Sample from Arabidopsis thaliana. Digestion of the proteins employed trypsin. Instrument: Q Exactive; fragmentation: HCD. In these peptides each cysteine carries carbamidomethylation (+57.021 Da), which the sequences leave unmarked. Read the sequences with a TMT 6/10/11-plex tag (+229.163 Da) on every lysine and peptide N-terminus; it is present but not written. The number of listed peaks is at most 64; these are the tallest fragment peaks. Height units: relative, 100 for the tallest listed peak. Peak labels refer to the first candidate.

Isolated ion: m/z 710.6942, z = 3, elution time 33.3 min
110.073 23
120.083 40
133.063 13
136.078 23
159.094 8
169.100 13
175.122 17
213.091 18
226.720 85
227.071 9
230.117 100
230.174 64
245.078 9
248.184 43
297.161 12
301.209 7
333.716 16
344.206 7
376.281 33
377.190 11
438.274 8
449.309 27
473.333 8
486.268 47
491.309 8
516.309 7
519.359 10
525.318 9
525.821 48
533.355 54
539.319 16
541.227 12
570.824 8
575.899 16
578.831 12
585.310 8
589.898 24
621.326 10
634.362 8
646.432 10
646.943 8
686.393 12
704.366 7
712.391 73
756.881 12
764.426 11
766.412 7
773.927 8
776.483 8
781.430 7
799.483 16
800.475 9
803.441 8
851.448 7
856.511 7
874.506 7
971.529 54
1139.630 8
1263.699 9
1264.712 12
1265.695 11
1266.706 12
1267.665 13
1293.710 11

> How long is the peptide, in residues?
The peptide has 17 residues.

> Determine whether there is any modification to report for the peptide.
The answer is no.

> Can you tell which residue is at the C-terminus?
Asparagine, N.

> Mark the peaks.
y(1)+ +N (133.063), y(2)+ +P (230.117), y(3)+ +F (377.190), b(1)+ +A (301.209), b(2)+ +H (438.274), b(3)+ +T (539.319), b(4)+ +F (686.393), b(5)+ +L (799.483), b(6)+ +G (856.511), b(7)+ +D (971.529), b(7)++ (486.268), b(9)+ +PA (1139.630), b(10)+ +Q (1267.665), b(10)++ (634.362), y(2)-NH3+ (213.091), internal PAQ (297.161), internal PAQED (541.227), H immonium (110.073), F immonium (120.083), cleaved tag (230.174), b(5)+ M+1 (800.475)

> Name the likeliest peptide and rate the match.
AHTFLGDPAQEDEIFPN
Chance of being right: 99%

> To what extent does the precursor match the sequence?
Referenced to the computed m/z of 710.6829, the error is +15.9 ppm.

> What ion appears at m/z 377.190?
mz=377.190; ion=y(3)+; description=the last 3 residues (FPN), charge 1+